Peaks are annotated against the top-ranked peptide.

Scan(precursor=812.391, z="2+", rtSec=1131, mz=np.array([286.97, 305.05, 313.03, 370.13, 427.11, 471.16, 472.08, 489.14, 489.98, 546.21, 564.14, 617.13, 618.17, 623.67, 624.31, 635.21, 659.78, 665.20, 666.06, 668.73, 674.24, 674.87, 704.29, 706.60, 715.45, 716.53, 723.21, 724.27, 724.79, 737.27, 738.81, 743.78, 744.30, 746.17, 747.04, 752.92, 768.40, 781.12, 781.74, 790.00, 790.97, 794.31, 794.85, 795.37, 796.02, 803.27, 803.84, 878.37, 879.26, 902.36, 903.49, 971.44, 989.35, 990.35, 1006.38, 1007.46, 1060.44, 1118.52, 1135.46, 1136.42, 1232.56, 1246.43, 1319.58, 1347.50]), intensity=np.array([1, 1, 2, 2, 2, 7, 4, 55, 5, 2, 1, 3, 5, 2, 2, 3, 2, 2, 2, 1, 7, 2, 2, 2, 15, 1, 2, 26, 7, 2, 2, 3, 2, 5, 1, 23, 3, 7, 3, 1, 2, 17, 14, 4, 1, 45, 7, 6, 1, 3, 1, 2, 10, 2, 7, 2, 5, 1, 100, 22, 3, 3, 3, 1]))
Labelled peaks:
305.05	y3 +QGT
489.14	y5 +PS
618.17	y6 +E
746.17	y7 +Q
902.36	y8 +R
989.35	y9 +S
1060.44	y10 +A
1246.43	y11 +W
674.24	y12++ +T
635.21	b5
878.37	b7 +SR
1006.38	b8 +Q
1135.46	b9 +E
1232.56	b10 +P
1319.58	b11 +S
724.27	b12++ +Q
752.92	b13++ +G
471.16	y5-H2O
665.20	y12-H2O++
546.21	b4-H2O
617.13	b5-H2O
704.29	b6-H2O
715.45	b12-H2O++
803.27	precursor-H2O++
489.98	y5 M+1
747.04	y7 M+1
879.26	b7 M+1
903.49	y8 M+1
990.35	y9 M+1
1007.46	b8 M+1
1136.42	b9 M+1
Peptide matches:
- YLTWASRQEPSQGT (0.99)
Modified residues: none; Monoisotopic mass: 1622.7689 Da; Share of listed intensity explained: 78%; Bonds covered: 12 of 13; Measured neutral mass: 1622.767 Da; Termini: one end was not made by the enzyme

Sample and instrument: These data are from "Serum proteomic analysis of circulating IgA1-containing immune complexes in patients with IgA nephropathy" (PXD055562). The material is from Homo sapiens. Proteins were proteolysed with trypsin. Source instrument: LTQ Orbitrap Velos. MS2 resolution: low (0.5 m/z tolerance).